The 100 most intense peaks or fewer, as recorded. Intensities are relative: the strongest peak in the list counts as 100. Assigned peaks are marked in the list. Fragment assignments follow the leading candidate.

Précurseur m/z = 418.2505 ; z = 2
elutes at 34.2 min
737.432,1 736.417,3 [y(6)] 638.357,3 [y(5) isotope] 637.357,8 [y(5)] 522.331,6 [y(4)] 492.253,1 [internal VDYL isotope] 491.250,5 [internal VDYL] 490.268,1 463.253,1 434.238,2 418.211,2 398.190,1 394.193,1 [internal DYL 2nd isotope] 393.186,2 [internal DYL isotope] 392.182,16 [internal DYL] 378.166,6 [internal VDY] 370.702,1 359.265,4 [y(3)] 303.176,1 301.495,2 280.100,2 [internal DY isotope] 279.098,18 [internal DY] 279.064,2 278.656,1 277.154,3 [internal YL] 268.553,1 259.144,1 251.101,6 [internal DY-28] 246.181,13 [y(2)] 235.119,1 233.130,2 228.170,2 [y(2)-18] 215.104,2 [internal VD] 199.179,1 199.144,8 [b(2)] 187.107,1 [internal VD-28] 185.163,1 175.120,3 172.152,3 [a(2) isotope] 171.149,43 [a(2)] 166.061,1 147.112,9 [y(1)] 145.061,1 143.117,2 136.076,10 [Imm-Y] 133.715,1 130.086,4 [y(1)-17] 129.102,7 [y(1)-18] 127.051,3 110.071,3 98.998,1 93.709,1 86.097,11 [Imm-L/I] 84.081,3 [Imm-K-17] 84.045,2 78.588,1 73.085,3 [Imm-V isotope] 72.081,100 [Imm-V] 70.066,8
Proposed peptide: VVDYLVK
Probability correct: 0.99
Modified residues: none
Chemical formula: C40H66N8O11
Calculated monoisotopic mass: 834.4851 Da
Precursor error: +1.6 ppm
Backbone bonds with an ion: 6 of 6
Source protein: Chaperone protein DnaK (dnaK, A0ABY6IB50)
Position in protein: 206-212
Organism: Streptomyces peucetius
Residues whose order the peaks leave open: none

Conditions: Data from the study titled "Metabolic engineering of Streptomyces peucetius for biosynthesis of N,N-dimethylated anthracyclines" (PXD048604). Derived from Streptomyces peucetius subsp. caesius. Cleavage enzyme: trypsin. These are HCD spectra acquired on Q Exactive HF.